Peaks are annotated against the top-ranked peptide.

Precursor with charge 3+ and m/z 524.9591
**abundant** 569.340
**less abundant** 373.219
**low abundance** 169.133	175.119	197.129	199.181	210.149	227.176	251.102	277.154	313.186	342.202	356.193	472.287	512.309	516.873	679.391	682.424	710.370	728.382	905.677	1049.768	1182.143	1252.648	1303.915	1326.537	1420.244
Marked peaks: 175.119 -> y1 +R, 373.219 -> y3 +PT, 472.287 -> y4 +V, 569.340 -> y5 +P, 682.424 -> y6 +I, 227.176 -> b2 +LL, 342.202 -> b3 +D, 512.309 -> b5 +AV, 728.382 -> b7 +DT, 356.193 -> y3-NH3, 710.370 -> b7-H2O, 199.181 -> a2, 169.133 -> PV-CO internal, 197.129 -> PV internal, 277.154 -> YI internal
Best match: LLDAVDTYIPVPTR
Estimated probability: 99%
Formula: C72H117N17O22 | Precursor mass error: -0.3 ppm | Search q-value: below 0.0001 | Residues the ladder does not order: A4-V5, D6-T7, P12-T13

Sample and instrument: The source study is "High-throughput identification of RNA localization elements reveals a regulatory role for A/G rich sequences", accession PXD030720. Origin (species): Mus musculus. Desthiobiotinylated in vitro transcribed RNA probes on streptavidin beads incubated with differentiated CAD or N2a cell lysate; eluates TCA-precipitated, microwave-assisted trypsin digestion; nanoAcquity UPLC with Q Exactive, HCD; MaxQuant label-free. Experimental condition: material: RNA pull-down eluate from differentiated neuronal cell lysate; extract: desthiobiotinylated RNA affinity purification. Protease used: trypsin. The instrument was Q Exactive HF. Fragment peaks have been charge-reduced to 1+ wherever their charge could be determined.